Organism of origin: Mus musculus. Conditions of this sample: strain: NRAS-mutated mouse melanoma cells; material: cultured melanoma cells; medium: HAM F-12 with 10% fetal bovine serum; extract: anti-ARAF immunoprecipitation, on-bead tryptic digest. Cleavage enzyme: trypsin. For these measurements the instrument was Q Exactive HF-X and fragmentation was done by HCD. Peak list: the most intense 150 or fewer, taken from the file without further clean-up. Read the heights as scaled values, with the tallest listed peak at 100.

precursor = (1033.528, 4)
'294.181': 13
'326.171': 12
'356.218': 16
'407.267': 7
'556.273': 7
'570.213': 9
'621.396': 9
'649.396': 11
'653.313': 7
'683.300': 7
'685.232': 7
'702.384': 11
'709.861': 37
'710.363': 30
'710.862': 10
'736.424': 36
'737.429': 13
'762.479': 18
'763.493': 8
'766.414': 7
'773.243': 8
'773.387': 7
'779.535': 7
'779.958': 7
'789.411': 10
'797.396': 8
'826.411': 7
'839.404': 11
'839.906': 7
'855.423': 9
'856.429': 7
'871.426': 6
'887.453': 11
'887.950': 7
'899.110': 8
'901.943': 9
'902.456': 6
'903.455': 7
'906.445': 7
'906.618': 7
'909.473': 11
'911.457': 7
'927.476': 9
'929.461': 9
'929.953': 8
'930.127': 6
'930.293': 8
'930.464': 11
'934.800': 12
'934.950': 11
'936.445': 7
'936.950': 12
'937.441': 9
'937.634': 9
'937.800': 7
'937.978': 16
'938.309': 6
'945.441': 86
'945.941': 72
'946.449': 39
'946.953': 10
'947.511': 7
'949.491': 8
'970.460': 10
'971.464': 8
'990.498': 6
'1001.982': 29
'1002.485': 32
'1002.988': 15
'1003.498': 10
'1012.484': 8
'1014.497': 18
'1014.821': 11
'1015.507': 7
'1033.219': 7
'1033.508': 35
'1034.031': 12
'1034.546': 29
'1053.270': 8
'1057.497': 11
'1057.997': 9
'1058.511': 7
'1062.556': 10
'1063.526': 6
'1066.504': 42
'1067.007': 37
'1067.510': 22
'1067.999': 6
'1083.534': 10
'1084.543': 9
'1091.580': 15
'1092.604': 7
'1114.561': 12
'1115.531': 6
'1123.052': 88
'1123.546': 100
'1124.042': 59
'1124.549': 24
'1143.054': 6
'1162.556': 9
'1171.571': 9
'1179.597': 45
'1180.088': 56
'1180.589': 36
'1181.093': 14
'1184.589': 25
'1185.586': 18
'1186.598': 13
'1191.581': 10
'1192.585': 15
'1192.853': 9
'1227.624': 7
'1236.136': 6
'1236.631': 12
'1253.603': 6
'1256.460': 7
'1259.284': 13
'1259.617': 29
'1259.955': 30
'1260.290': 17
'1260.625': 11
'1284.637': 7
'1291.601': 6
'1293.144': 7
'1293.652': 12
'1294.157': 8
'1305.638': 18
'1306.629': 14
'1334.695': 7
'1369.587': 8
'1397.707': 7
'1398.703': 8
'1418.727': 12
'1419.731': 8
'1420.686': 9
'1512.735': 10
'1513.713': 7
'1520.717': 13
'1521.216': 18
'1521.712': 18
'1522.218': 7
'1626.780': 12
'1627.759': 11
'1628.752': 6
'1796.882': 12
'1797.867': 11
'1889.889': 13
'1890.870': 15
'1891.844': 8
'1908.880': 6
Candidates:
  ILEPPVLTLDPNDENLILEIPDEKEEATSNSPSKENK 99%
Molecular formula: C179H292N44O67; Theoretical neutral mass: 4130.0794 Da; Matched intensity: 51%; Cleavages seen: 19 of 36; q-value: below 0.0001; Taxon: Mus musculus; Precursor neutral mass: 4130.083 Da
Fragment assignments: internal PPV 294.181 | internal LDP 326.171 | b3 356.218 | internal PPVL 407.267 | internal PSKEN 556.273 | internal PNDEN 570.213 | a6 621.396 | b6 649.396 | internal PNDENL 683.300 | y6 702.384 | b7 762.479 | y7 789.411 | y15^2 839.404 | y15^2 13C 839.906 | y8 903.455 | y17-H2O^2 936.445 | y17-H2O^2 13C 936.950 | y17^2 945.441 | y17^2 13C 945.941 | y17^2 13C2 946.449 | y17^2 13C3 946.953 | y9 990.498 | y18^2 1001.982 | y18^2 13C 1002.485 | y18^2 13C2 1002.988 | y18^2 13C3 1003.498 | y19-H2O^2 1057.497 | y19-H2O^2 13C 1057.997 | y19^2 1066.504 | y19^2 13C 1067.007 | y19^2 13C2 1067.510 | y20^2 1123.052 | y20^2 13C 1123.546 | y20^2 13C2 1124.042 | y20^2 13C3 1124.549 | y11 1162.556 | y21^2 1179.597 | y22-NH3^2 1227.624 | y22^2 1236.136 | y22^2 13C 1236.631 | y34^3 1259.284 | y34^3 13C 1259.617 | y34^3 13C2 1259.955 | y34^3 13C3 1260.290 | y23-NH3^2 1284.637 | y12 1291.601 | y23^2 1293.144 | y23^2 13C 1293.652 | y23^2 13C2 1294.157 | y13 1420.686 | y27^2 1520.717 | y27^2 13C 1521.216 | y27^2 13C2 1521.712 | y27^2 13C3 1522.218 | y17 1889.889